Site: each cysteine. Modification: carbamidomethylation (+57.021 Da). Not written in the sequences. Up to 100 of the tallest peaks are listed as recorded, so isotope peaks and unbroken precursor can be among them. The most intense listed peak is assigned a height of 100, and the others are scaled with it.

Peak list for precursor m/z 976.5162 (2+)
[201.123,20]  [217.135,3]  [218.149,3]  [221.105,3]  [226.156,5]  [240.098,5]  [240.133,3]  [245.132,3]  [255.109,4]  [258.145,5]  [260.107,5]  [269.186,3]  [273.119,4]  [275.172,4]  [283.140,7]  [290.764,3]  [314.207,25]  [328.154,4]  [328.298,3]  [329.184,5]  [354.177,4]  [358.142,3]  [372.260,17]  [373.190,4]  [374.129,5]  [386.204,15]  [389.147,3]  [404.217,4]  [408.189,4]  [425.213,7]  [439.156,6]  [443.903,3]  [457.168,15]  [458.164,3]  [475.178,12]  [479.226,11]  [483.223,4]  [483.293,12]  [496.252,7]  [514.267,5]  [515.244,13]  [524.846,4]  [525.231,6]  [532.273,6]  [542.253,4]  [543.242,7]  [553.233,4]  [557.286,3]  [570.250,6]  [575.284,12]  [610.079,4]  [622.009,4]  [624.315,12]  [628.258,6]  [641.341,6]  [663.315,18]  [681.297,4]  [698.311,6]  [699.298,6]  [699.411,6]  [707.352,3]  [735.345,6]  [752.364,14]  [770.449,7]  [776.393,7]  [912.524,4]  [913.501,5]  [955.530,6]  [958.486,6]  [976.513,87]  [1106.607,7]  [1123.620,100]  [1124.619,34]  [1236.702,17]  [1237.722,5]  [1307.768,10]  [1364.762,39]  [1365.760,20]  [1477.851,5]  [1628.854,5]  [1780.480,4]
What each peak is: y3 +PKK = 372.260; y6 +AQQ = 699.411; y7 +A = 770.449; y9 +NA = 955.530; y11 +PA = 1123.620; y12 +I = 1236.702; y14 +GA = 1364.762; y15 +I = 1477.851; b4 = 374.129; b5 +T = 475.178; y4-NH3 = 483.293; b5-H2O = 457.168; b6-H2O = 570.250; b7-NH3 = 628.258; b8-H2O = 698.311; b8-NH3 = 699.298; prec++ = 976.513; internal-PK = 226.156; internal-GNT-H2O = 255.109; internal-GNT = 273.119; internal-PAN = 283.140; internal-NTI = 329.184; internal-QQP = 354.177; internal-GNTI = 386.204; internal-AQQP = 425.213; internal-PANAAA = 496.252; y11 M+1 = 1124.619; y14 M+1 = 1365.760
Top candidate: SDGNTIGAIPANAAAQQPKK, probability 99%
Modified residues: none; Elemental formula: C82H138N26O29; Calculated mass: 1951.0123 Da; Share of listed intensity explained: 59%; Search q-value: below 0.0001; From protein: Glycosomal membrane like protein (LMXM_24_0150, E9AWK4); Position in protein: 201-220; Species: Leishmania mexicana

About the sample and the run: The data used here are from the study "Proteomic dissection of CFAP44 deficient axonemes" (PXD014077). Organism of origin: Leishmania mexicana MHOM/GT/2001/U1103. Recorded for this sample: strain: MHOM/GT/2001/U1103 Cas9 T7; material: flagellar skeletons (axonemes) of promastigotes; genotype: parental (Cas9 T7); extract: detergent- and salt-insoluble flagellar skeleton fraction. Enzyme used for proteolysis: trypsin. Acquisition: HCD on Q Exactive.